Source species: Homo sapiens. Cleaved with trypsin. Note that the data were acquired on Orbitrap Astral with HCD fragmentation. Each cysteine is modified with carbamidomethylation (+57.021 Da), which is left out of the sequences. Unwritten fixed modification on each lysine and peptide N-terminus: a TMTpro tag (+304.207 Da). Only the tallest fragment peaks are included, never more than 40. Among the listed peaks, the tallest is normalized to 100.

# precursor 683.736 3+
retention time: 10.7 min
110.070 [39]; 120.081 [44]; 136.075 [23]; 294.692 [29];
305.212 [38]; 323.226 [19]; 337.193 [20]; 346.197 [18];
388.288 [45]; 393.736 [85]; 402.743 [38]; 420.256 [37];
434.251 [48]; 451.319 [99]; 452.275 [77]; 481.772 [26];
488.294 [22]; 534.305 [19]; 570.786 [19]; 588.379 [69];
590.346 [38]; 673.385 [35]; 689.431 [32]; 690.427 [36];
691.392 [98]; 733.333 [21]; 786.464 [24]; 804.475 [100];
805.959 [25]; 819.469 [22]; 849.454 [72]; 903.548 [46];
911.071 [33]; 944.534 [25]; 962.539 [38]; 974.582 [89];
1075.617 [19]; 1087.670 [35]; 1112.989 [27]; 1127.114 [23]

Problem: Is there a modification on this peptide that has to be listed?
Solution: No, none.

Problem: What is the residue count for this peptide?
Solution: Residues: 13.

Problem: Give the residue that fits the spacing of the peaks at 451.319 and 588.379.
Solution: Measured gap 137.060 versus residue mass 137.059: a match to histidine (H).

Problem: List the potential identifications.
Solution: EGVTLVAILCTHK - 0.99

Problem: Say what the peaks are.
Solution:
  110.070 imm H
  294.692 y2 2+
  305.212 tag ion
  434.251 b1
  451.319 y1
  481.772 y5 2+
  588.379 y2
  590.346 b3
  673.385 b4-H2O
  689.431 y3
  691.392 b4
  786.464 b5-H2O
  804.475 b5
  849.454 y4
  903.548 b6
  944.534 y5-H2O
  962.539 y5
  974.582 b7
  1075.617 y6
  1087.670 b8